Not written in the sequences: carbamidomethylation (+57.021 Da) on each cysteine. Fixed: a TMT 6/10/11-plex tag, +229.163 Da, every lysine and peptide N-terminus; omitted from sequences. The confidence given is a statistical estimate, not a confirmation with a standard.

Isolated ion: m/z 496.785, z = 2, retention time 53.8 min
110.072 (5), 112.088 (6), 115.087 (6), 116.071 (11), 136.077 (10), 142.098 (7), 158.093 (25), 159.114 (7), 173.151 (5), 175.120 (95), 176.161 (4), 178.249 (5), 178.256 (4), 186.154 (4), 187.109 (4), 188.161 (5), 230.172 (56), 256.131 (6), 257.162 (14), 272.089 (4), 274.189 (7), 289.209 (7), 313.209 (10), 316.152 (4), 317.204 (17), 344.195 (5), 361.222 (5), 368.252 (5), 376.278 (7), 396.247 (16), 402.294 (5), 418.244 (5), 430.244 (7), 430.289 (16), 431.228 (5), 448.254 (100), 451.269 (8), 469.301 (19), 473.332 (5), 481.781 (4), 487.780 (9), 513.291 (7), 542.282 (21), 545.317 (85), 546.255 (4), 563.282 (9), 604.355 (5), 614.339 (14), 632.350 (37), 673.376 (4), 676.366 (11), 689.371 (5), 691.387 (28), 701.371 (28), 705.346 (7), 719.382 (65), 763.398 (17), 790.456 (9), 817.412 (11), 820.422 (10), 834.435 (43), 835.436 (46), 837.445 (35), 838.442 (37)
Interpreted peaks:
| m/z | ion |
|---|---|
| 175.120 | y1+ +R |
| 274.189 | y2+ +V |
| 361.222 | y3+ +S |
| 448.254 | y4+ +S |
| 563.282 | y5+ +D |
| 676.366 | y6+ +L |
| 317.204 | b1+ +S |
| 430.289 | b2+ +L |
| 545.317 | b3+ +D |
| 632.350 | b4+ +S |
| 719.382 | b5+ +S |
| 158.093 | y1-NH3+ |
| 257.162 | y2-NH3+ |
| 344.195 | y3-NH3+ |
| 430.244 | y4-H2O+ |
| 431.228 | y4-NH3+ |
| 546.255 | y5-NH3+ |
| 614.339 | b4-H2O+ |
| 701.371 | b5-H2O+ |
| 289.209 | a1+ |
| 402.294 | a2+ |
| 604.355 | a4+ |
| 691.387 | a5+ |
| 487.780 | precursor-H2O++ |
| 159.114 | int. SV-CO |
| 187.109 | int. SV |
| 316.152 | int. LDS |
| 112.088 | immonium R-NH3 |
| 230.172 | whole tag |
Top hit: SLDSSVR
Probability: 0.99
PTMs: only the fixed ones | Monoisotopic mass: 991.5501 Da | Bonds covered: 6 of 6 | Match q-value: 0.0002 | Protein: Flagellar hook-associated protein 1 (flgK, B8FTW0) | Residues: 165-171 | Observed mass: 991.555 Da

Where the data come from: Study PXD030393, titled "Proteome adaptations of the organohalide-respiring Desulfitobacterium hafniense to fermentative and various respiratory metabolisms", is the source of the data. In terms of species, the sample is from Desulfitobacterium hafniense DCB-2. Recorded for this sample: strain: DCB-2; material: cells; extract: OFF-Gel peptide fraction; fraction: 07. Digest: trypsin. How were the spectra acquired? On Orbitrap Fusion Lumos, using HCD.